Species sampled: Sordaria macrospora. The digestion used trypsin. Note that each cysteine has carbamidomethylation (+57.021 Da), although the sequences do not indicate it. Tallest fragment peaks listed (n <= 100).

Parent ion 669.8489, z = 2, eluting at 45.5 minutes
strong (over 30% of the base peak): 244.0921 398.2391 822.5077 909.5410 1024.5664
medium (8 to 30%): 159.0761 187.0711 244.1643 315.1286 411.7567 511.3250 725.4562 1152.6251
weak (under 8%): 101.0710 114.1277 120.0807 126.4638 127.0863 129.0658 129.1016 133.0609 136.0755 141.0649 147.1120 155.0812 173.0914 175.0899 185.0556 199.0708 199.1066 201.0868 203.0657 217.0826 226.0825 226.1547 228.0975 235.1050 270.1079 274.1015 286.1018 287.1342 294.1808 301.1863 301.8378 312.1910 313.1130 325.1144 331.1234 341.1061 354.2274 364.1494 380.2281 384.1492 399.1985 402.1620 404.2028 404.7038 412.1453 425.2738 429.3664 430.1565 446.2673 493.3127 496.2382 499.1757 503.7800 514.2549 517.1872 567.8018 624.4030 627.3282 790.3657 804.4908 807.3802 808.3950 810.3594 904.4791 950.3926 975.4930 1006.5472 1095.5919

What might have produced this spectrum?
1) DAGADSPTILPGPK 99%

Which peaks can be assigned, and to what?
147.1120 y1 +K | 244.1643 y2 +P | 301.1863 y3 +G | 398.2391 y4 +P | 511.3250 y5 +L | 624.4030 y6 +I | 725.4562 y7 +T | 822.5077 y8 +P | 411.7567 y8^2+ | 909.5410 y9 +S | 1024.5664 y10 +D | 1095.5919 y11 +A | 1152.6251 y12 +G | 187.0711 b2 +DA | 244.0921 b3 +G | 315.1286 b4 +A | 430.1565 b5 +D | 517.1872 b6 +S | 129.1016 y1-H2O | 226.1547 y2-H2O | 380.2281 y4-H2O | 354.2274 y7-H2O^2+ | 804.4908 y8-H2O | 446.2673 y9-H2O^2+ | 1006.5472 y10-H2O | 503.7800 y10-H2O^2+ | 226.0825 b3-H2O | 412.1453 b5-H2O | 499.1757 b6-H2O | 810.3594 b9-H2O | 159.0761 a2 | 287.1342 a4 | 402.1620 a5 | 101.0710 int AG-CO | 127.0863 int PG-CO | 129.0658 int AG | 155.0812 int PG | 185.0556 int DS-H2O | 199.1066 int PT | 203.0657 int DS | 274.1015 int ADS | 294.1808 int PTI-H2O | 312.1910 int PTI | 331.1234 int GADS | 425.2738 int PTIL